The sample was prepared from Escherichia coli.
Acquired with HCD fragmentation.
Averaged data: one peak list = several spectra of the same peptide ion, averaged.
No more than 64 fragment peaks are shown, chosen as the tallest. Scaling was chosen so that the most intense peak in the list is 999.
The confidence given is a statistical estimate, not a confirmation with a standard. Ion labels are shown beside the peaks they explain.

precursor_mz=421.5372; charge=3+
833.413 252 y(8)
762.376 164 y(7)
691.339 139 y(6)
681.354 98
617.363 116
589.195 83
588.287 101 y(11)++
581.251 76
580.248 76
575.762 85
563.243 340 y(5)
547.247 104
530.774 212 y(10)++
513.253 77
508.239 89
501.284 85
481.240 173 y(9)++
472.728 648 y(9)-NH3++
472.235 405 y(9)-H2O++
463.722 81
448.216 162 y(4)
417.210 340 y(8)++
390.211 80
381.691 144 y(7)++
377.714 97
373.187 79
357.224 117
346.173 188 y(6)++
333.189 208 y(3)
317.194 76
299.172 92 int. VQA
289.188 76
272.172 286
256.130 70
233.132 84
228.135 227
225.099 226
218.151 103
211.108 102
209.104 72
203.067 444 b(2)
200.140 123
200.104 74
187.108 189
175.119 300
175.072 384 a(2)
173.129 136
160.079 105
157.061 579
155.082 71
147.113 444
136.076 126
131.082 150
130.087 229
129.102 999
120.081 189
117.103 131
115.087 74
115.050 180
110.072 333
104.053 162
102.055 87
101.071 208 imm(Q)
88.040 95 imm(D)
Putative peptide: SDVQAAKDDAAR[+15.9949] - 99%
Modified residues: oxidation on R12
Matched intensity: 39%
Backbone bonds with an ion: 9 of 11
Protein match: Major outer membrane lipoprotein Lpp (lpp, P69776)
Stretches of unproven order: A10-R12